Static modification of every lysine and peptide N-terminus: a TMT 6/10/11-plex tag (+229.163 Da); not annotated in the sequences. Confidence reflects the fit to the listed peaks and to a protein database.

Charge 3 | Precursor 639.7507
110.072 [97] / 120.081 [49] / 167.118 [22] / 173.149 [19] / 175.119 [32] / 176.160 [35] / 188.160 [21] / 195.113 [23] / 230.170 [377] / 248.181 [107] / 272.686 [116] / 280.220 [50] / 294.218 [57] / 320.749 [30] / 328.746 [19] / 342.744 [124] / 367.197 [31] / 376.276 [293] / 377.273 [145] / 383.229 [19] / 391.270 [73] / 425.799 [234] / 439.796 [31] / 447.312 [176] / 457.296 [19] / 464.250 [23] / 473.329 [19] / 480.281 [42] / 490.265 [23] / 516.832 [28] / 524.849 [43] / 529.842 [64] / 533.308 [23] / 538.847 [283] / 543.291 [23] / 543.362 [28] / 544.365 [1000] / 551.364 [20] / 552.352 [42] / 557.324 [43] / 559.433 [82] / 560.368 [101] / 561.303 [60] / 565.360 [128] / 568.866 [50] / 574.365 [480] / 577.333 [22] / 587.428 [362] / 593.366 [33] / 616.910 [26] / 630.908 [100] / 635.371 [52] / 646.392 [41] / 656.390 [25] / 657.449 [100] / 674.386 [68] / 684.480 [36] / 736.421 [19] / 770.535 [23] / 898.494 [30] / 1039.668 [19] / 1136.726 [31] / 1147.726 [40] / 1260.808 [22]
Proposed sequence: KPPPPTALIPAK
Confidence: very strong, 99%
Molecular formula: C83[13C]12H160N17[15N]3O20
Calculated monoisotopic mass: 1916.2431 Da
Precursor mass error: -6.7 ppm
Explained intensity: 75%
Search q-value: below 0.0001
Organism: Equus caballus
Residues whose order the peaks leave open: P5-T6
Labelled peaks:
110.072 [97] ? / 120.081 [49] ? / 167.118 [22] internal PP-28 / 173.149 [19] ? / 175.119 [32] ? / 176.160 [35] ? / 188.160 [21] ? / 195.113 [23] internal PP / 230.170 [377] tag ion / 248.181 [107] ? / 272.686 [116] y(3)^2 / 280.220 [50] ? / 294.218 [57] b(1)^2 / 320.749 [30] ? / 328.746 [19] ? / 342.744 [124] b(2)^2 / 367.197 [31] internal PPTA / 376.276 [293] y(1) / 377.273 [145] ? / 383.229 [19] internal PTAL / 391.270 [73] b(3)^2 / 425.799 [234] ? / 439.796 [31] b(4)^2 / 447.312 [176] y(2) / 457.296 [19] ? / 464.250 [23] internal PPPTA / 473.329 [19] ? / 480.281 [42] internal PPTAL / 490.265 [23] internal PPPPT / 516.832 [28] ? / 524.849 [43] ? / 529.842 [64] b(6)-18^2 / 533.308 [23] ? / 538.847 [283] b(6)^2 / 543.291 [23] ? / 543.362 [28] ? / 544.365 [1000] y(3) / 551.364 [20] ? / 552.352 [42] ? / 557.324 [43] ? / 559.433 [82] a(1) / 560.368 [101] ? / 561.303 [60] internal PPPPTA / 565.360 [128] b(7)-18^2 / 568.866 [50] y(9)^2 / 574.365 [480] b(7)^2 / 577.333 [22] internal PPPTAL / 587.428 [362] b(1) / 593.366 [33] internal PPTALI / 616.910 [26] ? / 630.908 [100] b(8)^2 / 635.371 [52] ? / 646.392 [41] ? / 656.390 [25] ? / 657.449 [100] y(4) / 674.386 [68] ? / 684.480 [36] b(2) / 736.421 [19] ? / 770.535 [23] y(5) / 898.494 [30] ? / 1039.668 [19] y(8) / 1136.726 [31] y(9) / 1147.726 [40] b(7) / 1260.808 [22] b(8)

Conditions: The sample analysed here came from Equus caballus. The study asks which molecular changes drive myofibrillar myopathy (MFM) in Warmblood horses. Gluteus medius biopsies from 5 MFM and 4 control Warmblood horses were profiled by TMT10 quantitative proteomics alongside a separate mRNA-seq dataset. Sample details: strain: Warmblood; material: gluteus medius muscle; mixed groups: myofibrillar myopathy and control horses in one TMT10 set; extract: RIPA buffer protein extract, tryptic peptides. Digestion was done with trypsin. These spectra were measured on Q Exactive HF.